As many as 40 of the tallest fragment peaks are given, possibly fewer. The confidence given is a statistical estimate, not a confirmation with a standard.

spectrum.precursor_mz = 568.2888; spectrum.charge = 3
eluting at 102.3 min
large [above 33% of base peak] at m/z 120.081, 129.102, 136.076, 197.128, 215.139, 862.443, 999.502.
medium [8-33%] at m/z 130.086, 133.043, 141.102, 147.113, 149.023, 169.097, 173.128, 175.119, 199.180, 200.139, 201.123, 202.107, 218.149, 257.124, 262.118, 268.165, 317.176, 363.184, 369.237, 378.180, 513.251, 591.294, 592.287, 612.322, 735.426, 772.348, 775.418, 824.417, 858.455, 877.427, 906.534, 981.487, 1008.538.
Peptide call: EIFNSLHSALNVC[+57.0215]AK
Estimated confidence: 0.99
Formula: C74H119N21O23S; Calculated monoisotopic mass: 1701.8508 Da; Error: -3.7 ppm; Matched intensity: 48%; Cleavages seen: 6 of 14; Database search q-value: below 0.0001; Neutral mass: 1701.845 Da
Fragment assignments: 147.113 is y1+ | 218.149 is y2+ | 378.180 is y3+ | 591.294 is y5+ | 775.418 is y7+ | 862.443 is y8+ | 129.102 is y1-H2O+ | 130.086 is y1-NH3+ | 200.139 is y2-H2O+ | 201.123 is y2-NH3+ | 981.487 is b9-H2O+ | 215.139 is a2+ | 262.118 is internal FN | 120.081 is immonium F | 133.043 is immonium C(cam)

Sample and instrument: Biological source: Schistosoma mansoni. The sample: material: male posterior third (back end); time: adult, 45 days after mouse infection; sex: male. Cleaved with trypsin.